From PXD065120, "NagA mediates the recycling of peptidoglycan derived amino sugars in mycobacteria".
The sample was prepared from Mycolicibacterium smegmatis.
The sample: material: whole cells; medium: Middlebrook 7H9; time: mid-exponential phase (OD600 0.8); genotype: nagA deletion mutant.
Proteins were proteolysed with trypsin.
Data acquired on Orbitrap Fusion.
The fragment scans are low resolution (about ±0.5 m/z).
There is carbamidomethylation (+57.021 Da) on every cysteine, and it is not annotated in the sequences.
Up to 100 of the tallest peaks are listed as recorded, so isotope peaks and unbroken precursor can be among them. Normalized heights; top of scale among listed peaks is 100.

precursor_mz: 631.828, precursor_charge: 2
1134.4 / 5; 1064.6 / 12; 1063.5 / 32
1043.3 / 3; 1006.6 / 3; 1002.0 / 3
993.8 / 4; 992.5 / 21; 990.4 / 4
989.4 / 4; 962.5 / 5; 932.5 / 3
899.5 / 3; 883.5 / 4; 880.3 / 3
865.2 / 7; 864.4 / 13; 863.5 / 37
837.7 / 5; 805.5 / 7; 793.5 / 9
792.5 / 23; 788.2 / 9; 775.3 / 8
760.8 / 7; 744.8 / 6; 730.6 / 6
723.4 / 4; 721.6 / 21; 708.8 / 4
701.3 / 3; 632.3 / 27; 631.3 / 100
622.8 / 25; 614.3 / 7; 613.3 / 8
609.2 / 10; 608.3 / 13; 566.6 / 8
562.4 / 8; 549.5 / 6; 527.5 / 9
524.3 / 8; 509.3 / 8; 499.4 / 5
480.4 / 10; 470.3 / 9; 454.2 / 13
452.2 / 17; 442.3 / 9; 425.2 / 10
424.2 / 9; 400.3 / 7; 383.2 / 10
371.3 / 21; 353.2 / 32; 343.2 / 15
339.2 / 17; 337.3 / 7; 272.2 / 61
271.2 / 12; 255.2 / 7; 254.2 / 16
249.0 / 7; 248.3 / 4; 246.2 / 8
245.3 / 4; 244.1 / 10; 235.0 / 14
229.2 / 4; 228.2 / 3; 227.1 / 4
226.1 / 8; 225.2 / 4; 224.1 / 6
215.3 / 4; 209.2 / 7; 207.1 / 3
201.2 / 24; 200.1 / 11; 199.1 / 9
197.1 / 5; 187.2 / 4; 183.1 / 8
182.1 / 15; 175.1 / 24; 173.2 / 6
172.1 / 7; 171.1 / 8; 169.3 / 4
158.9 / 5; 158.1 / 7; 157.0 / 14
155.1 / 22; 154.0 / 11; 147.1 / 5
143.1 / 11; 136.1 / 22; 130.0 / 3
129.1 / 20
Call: QAAEAALQAYAR
How sure: near certain
Modifications: none | Chemical formula: C54H87N17O18 | Monoisotopic mass: 1261.6415 Da | Bond coverage: 9 of 11 | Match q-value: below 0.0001 | Source protein: Transcriptional regulator-like protein (MSMEI_3798, I7GAS5) | Residues: 305-316 | Species: Mycolicibacterium smegmatis | Neutral mass: 1261.641 Da
Peak annotations: 175.1 y1+ | 246.2 y2+ | 480.4 y4+ | 608.3 y5+ | 721.6 y6+ | 792.5 y7+ | 863.5 y8+ | 992.5 y9+ | 1063.5 y10+ | 200.1 b2+ | 271.2 b3+ | 400.3 b4+ | 229.2 y2-NH3+ | 182.1 b2-H2O+ | 383.2 b4-NH3+ | 454.2 b5-NH3+ | 524.3 b6-H2O+ | 622.8 precursor-H2O++ | 136.1 Y immonium | 793.5 y7+ isotope | 864.4 y8+ isotope | 1064.6 y10+ isotope